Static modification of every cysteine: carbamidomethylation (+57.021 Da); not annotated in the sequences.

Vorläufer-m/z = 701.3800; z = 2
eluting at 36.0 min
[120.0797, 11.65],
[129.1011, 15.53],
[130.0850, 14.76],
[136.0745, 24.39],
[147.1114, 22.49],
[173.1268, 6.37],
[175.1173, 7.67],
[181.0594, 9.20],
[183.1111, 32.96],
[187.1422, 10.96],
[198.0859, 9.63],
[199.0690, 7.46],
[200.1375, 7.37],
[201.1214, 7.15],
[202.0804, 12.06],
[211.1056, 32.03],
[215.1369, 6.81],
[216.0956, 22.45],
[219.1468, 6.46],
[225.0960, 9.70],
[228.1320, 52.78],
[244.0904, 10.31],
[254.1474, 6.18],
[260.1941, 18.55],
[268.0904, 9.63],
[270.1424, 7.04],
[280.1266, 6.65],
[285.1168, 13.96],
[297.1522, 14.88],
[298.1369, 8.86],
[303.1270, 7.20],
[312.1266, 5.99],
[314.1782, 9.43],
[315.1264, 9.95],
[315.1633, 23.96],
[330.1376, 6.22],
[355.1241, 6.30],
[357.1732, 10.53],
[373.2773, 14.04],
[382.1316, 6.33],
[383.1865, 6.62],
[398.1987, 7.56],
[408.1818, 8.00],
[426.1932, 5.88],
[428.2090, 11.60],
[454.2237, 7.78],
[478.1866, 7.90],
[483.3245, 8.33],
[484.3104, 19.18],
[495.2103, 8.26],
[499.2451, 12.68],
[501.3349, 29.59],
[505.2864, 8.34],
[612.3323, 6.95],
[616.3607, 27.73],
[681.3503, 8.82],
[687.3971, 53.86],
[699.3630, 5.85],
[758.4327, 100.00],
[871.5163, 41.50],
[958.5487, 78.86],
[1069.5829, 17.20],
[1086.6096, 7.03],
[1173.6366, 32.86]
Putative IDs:
  LNSQSLAADQLLK as its M+1 isotope: 90%
PTMs: none; Formula: C60H105N17O21; Monoisotopic mass: 1399.7671 Da; Matched intensity: 78%; Species: Homo sapiens; Observed mass: 1400.745 Da (M+1 peak)
Assignments: 129.1011 = y1-H2O; 130.0850 = y1-NH3; 147.1114 = y1; 173.1268 = internal SL-CO; 183.1111 = internal SL-H2O; 198.0859 = internal SQ-H2O; 200.1375 = a2; 201.1214 = internal SL; 202.0804 = internal NS; 211.1056 = b2-NH3; 216.0956 = internal SQ; 228.1320 = b2; 244.0904 = internal DQ; 260.1941 = y2; 285.1168 = internal SQS-H2O; 297.1522 = b3-H2O; 298.1369 = b3-NH3; 303.1270 = internal SQS; 312.1266 = internal NSQ-H2O; 315.1264 = internal ADQ; 315.1633 = b3; 330.1376 = internal NSQ; 357.1732 = internal DQL; 373.2773 = y3; 426.1932 = b4-NH3; 428.2090 = internal ADQL; 483.3245 = y4-H2O; 484.3104 = y4-NH3; 501.3349 = y4; 616.3607 = y5; 687.3971 = y6; 758.4327 = y7; 871.5163 = y8; 958.5487 = y9; 1069.5829 = y10-NH3; 1086.6096 = y10; 1173.6366 = y11

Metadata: Sample species: Homo sapiens. The method of fragmentation was HCD.